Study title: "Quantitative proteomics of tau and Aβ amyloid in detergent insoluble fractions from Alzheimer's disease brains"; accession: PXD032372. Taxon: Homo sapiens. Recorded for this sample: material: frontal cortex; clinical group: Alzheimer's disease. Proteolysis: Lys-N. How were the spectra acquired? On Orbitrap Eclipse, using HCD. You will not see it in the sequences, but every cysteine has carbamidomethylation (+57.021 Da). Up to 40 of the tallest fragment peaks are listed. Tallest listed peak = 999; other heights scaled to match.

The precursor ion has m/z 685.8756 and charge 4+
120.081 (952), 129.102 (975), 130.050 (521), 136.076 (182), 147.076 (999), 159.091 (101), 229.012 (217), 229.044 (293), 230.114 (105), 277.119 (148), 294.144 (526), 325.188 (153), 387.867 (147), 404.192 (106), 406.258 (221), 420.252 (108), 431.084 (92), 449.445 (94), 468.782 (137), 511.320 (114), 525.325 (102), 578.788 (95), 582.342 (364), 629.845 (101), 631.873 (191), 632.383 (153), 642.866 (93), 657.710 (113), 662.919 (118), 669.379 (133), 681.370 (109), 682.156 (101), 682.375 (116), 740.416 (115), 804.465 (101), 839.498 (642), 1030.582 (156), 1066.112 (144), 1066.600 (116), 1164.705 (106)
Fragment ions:
mz,ion
147.08,y1 +Q
294.14,y2 +F
740.42,b7
839.50,b8 +V
420.25,b8++
468.78,b9++ +P
525.33,b10++ +L
582.34,b11++ +N
631.87,b12++ +V
1030.58,b19++
1066.11,b20++ +A
130.05,y1-NH3
277.12,y2-NH3
404.19,y3-H2O
681.37,prec-H2O++++
230.11,int(TQ)
325.19,int(PLN)
120.08,immonium F
Peptide call: KESKGPIVPLNVADQKLLEASTQFQ (prob. 90%)
PTMs: none
Precursor mass error: -2.7 ppm
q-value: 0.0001
Taxon: Homo sapiens
Measured neutral mass: 2739.473 Da